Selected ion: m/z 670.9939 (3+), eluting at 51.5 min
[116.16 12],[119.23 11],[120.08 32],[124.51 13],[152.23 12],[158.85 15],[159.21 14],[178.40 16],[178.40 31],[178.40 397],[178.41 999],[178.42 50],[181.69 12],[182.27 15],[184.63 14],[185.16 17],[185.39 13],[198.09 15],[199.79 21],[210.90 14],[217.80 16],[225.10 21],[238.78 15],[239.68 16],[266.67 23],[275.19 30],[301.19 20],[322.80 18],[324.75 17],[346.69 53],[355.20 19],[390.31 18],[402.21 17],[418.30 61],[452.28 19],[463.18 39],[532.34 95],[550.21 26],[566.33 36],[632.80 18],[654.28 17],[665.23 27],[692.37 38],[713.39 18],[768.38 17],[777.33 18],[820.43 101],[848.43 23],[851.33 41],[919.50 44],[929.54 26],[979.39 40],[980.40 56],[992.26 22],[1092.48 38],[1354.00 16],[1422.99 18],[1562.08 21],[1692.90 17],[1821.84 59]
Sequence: [TMTpro]-LNC[Carbamidomethyl]QVIGASVDSHFC[Carbamidomethyl]
Posterior probability: 99%
Chemical formula: C79[13C]7H136N22[15N]2O27S2
Protein match: Peroxiredoxin-1 (PRDX1, Q06830)
Location: 69-83
Organism: Homo sapiens
Specificity: one end was not made by the enzyme
What each peak is:
120.08 → Imm-F
390.31 → a1
418.30 → b1
463.18 → y3
532.34 → b2
550.21 → y4
665.23 → y5
692.37 → b3
820.43 → b4
851.33 → y7
919.50 → b5
979.39 → y9
1092.48 → y10

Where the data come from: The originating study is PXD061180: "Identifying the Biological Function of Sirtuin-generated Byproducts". Species: Homo sapiens. The sample: strain: HCT116; material: cell lysate; extract: soluble fraction after 48-58 °C heat gradient; multiplexed treatments: water control, O-acetyl-ADP-ribose, ADP-ribose, nicotinamide, NAD, AMP (1 mM each). Digested with trypsin. The mass spectrometer used was Orbitrap Fusion Lumos, with HCD as the fragmentation method.